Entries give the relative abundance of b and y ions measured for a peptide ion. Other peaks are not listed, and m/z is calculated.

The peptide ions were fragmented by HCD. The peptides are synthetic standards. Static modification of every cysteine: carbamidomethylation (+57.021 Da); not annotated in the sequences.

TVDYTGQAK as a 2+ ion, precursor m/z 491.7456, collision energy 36
147.113	125	y1
201.123	534	b2
218.150	347	y2
316.150	179	b3
334.174	3	y6²⁺
346.208	118	y3
403.230	545	y4
479.214	7	b4
504.278	571	y5
667.341	393	y6
765.341	91	b7
782.368	999	y7
881.436	43	y8

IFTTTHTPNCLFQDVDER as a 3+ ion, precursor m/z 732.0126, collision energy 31
175.119	185	y1
261.160	468	b2
304.162	988	y2
362.207	48	b3
381.175	29	y6²⁺
419.188	153	y3
454.709	41	y7²⁺
507.256	39	b9²⁺
518.257	366	y4
587.271	165	b10²⁺
633.284	524	y5
643.814	10	b11²⁺
696.814	50	y11²⁺
701.362	51	b6
747.338	30	y12²⁺
761.342	684	y6
802.409	151	b7
815.868	73	y13²⁺
866.391	45	y14²⁺
908.411	999	y7
916.915	43	y15²⁺
967.439	304	y16²⁺
1010.459	14	b17²⁺
1013.505	97	b9
1021.495	170	y8
1040.973	119	y17²⁺
1173.536	112	b10
1181.526	62	y9
1286.620	66	b11
1295.568	35	y10
1392.621	393	y11
1433.688	13	b12
1493.669	72	y12
1630.728	14	y13

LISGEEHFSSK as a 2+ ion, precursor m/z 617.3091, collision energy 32
147.113	321	y1
227.175	254	b2
234.145	57	y2
314.207	28	b3
321.177	61	y3
371.229	85	b4
460.709	57	y8²⁺
504.225	337	y9²⁺
560.767	116	y10²⁺
605.304	485	y5
734.347	128	y6
863.389	34	y7
913.441	20	b8
920.411	166	y8
1007.443	999	y9
1120.527	62	y10

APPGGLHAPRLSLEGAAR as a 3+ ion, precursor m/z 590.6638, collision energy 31
169.097	85	b2
175.119	35	y1
374.215	21	y4
535.309	50	y10²⁺
570.828	27	y11²⁺
630.336	4	b7
639.357	43	y12²⁺
695.899	6	y13²⁺
724.410	28	y14²⁺
752.921	110	y15²⁺
801.447	999	y16²⁺
849.974	21	y17²⁺